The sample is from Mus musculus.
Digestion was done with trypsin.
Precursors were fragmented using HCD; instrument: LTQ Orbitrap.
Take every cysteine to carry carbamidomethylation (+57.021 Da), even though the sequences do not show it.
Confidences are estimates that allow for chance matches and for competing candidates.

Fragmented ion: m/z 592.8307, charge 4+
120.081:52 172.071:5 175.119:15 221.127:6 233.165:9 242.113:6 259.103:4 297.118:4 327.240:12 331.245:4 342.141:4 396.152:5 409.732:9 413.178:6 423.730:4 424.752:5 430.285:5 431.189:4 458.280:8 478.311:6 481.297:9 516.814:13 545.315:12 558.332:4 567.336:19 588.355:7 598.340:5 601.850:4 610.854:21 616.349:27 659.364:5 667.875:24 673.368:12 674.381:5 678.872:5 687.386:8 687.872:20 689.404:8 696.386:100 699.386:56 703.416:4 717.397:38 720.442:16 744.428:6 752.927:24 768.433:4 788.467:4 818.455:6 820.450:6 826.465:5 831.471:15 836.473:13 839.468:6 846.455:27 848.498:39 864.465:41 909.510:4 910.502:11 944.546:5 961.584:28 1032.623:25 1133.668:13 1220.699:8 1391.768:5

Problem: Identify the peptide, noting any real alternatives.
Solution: {"GLKM[Oxidation]AVTFIGNSTAIQELFK[Dimethyl]R": 0.90}

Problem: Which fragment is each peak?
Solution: 120.081 is immonium F, 172.071 is GN internal, 175.119 is y1, 259.103 is GNS internal, 331.245 is y2, 423.730 is b8-H2O^2, 424.752 is y6^2, 478.311 is y3, 481.297 is y7^2, 516.814 is y8^2, 558.332 is y9-H2O^2, 567.336 is y9^2, 588.355 is a6, 598.340 is b6-H2O, 601.850 is y10-H2O^2, 610.854 is y10^2, 616.349 is b6, 659.364 is y11-NH3^2, 667.875 is y11^2, 687.386 is y12-H2O^2, 687.872 is y12-NH3^2, 689.404 is a7, 696.386 is y12^2, 699.386 is b7-H2O, 703.416 is y5-NH3, 717.397 is b7, 720.442 is y5, 752.927 is y13^2, 826.465 is y14^2, 831.471 is y6-NH3, 836.473 is a8, 846.455 is b8-H2O, 848.498 is y6, 864.465 is b8, 961.584 is y7, 1032.623 is y8, 1133.668 is y9, 1220.699 is y10, 1391.768 is y12

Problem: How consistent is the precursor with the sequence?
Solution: The error is -2.0 ppm relative to the theoretical m/z of 592.8319.

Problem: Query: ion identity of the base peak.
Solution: m/z 696.386 = y12^2; the last 12 residues (GNSTAIQELFKR), charge 2+.

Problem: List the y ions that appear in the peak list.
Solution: y1, y2, y3, y5, y6, y7, y8, y9, y10, y11, y12, y13 and y14.